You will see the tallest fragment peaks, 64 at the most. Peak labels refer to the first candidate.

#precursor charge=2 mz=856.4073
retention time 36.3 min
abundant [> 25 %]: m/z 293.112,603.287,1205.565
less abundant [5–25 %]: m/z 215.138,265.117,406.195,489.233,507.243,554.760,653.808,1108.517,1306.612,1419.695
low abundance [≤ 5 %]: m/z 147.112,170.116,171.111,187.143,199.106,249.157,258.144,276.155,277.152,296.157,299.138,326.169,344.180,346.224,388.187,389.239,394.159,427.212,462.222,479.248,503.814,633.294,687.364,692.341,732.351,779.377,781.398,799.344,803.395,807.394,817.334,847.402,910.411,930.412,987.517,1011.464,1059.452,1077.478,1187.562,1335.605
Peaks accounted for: 147.112 y1 | 171.111 int TP-CO | 187.143 int IT-CO | 199.106 int TP | 215.138 int IT | 258.144 y2-H2O | 265.117 a2 | 276.155 y2 | 293.112 b2 | 296.157 int TPP | 326.169 int EIT-H2O | 344.180 int EIT | 388.187 b3-H2O | 389.239 y3 | 406.195 b3 | 479.248 a4 | 489.233 b4-H2O | 507.243 b4 | 554.760 y10++ | 603.287 y11++ | 653.808 y12++ | 692.341 y6 | 779.377 y7 | 847.402 parent-H2O++ | 910.411 y8 | 1011.464 y9 | 1108.517 y10 | 1187.562 y11-H2O | 1205.565 y11 | 1306.612 y12 | 1419.695 y13
Putative IDs:
1) YEITPPTMSSSEIEK 0.99
Formula: C74H118N16O28S
Matched intensity: 90%
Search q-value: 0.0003
Source protein: (thale cress) hypothetical protein (At2g41380, A0A178VRY6)
Protein's organism: Arabidopsis thaliana
Neutral mass: 1710.800 Da

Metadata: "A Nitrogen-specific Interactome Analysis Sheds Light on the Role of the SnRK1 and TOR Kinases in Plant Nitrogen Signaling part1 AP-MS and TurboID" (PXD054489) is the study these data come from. The sample originates from Arabidopsis thaliana. AP-MS: IgG magnetic bead purification of GSrhino baits, on-bead Trypsin/Lys-C digest. PL-MS: TurboID biotinylation, streptavidin enrichment under denaturing conditions, on-bead digest plus acid elution. Nano-LC on 50 cm µPAC C18 column, Q Exactive DDA top5, positive mode. The sample: strain: PSB-D cell culture; material: cell suspension culture cells. The proteins had been digested by trypsin. The mass spectrometer was Q Exactive.